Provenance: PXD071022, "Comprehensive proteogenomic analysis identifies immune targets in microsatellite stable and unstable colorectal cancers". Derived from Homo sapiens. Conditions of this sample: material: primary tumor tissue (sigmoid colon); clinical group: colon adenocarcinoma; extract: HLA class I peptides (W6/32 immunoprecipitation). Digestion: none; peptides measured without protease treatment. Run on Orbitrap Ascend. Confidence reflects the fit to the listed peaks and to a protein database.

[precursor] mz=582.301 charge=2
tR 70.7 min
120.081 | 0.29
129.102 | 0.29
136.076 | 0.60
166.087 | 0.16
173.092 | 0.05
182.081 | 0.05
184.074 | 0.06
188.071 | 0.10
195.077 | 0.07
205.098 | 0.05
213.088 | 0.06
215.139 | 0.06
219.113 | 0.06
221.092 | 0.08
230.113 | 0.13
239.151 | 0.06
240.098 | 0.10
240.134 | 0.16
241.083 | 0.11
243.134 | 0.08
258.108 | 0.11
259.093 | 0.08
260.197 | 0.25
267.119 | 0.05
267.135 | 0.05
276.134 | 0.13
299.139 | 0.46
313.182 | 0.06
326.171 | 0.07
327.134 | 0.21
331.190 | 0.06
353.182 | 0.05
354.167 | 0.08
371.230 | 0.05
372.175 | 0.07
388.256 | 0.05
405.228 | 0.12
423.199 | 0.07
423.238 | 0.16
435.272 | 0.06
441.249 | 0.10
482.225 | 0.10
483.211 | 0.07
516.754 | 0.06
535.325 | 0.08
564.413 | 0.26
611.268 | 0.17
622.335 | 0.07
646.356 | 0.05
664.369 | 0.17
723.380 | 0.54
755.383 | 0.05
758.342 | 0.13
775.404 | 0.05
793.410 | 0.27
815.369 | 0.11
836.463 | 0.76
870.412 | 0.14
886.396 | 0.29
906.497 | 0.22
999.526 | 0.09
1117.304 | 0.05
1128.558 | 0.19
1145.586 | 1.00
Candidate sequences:
* QEIEEFQKL: 0.99
Backbone bonds with an ion: 7 of 8; Species: Homo sapiens; Observed mass: 1162.587 Da; Order not fixed by the main ion series: Q1-E2
Fragment assignments:
260.197 → y2
388.256 → y3
535.325 → y4
664.369 → y5
793.410 → y6
906.497 → y7
258.108 → b2
516.754 → b8^2
371.230 → y3-17
646.356 → y5-18
775.404 → y6-18
240.098 → b2-18
241.083 → b2-17
353.182 → b3-18
354.167 → b3-17
482.225 → b4-18
483.211 → b4-17
611.268 → b5-18
758.342 → b6-18
886.396 → b7-18
230.113 → a2
372.175 → internal EIE
120.081 → immonium F
Likely also present: YYITTRAQF (2+, m/z 581.80): y1 166.087, b2 327.134, y5 622.335, y6 723.380, y7 836.463, y8 999.526